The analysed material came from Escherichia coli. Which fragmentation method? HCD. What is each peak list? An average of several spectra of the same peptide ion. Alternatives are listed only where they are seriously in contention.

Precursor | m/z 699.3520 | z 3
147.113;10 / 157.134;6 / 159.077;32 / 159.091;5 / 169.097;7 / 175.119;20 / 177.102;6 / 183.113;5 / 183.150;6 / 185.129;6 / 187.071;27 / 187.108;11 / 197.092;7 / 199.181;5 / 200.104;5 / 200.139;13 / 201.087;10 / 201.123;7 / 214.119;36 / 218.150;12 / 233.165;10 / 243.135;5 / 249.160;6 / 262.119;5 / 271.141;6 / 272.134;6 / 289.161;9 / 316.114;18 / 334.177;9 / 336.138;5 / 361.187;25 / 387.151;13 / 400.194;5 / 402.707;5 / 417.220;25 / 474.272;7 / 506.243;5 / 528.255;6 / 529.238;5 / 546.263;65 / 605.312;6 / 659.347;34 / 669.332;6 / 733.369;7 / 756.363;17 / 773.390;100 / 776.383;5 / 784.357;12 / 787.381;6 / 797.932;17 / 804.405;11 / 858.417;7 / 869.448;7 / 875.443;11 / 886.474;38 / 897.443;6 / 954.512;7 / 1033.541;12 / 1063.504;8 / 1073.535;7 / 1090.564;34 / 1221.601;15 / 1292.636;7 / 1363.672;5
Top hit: VNFLMQAAMGFINIEQNR (almost certain, 99%)
Modified residues: none | Matched intensity: 67% | Bonds covered: 16 of 17 | Protein: Magnesium transport protein CorA (corA, P0ABI4) | Protein positions: 237-254 | Species: Escherichia coli | Order taken from the database: V1-N2
Assignments:
y1 +R: 175.119
y2 +N: 289.161
y3 +Q: 417.220
y4 +E: 546.263
y5 +I: 659.347
y6 +N: 773.390
y7 +I: 886.474
y8 +F: 1033.541
y9 +G: 1090.564
y10 +M: 1221.601
y11 +A: 1292.636
y12 +A: 1363.672
b2 +VN: 214.119
b3 +F: 361.187
b4 +L: 474.272
b5 +M: 605.312
b6 +Q: 733.369
b7 +A: 804.405
b8 +A: 875.443
b10 +MG: 1063.504
y2-17: 272.134
y3-17: 400.194
y4-18: 528.255
y4-17: 529.238
y6-17: 756.363
y7-17: 869.448
y9-17: 1073.535
b2-17: 197.092
b7-17: 787.381
b8-17: 858.417
int QA: 200.104
int IE: 243.135
int NF: 262.119
int QAA: 271.141
int MGF: 336.138
int NFLM: 506.243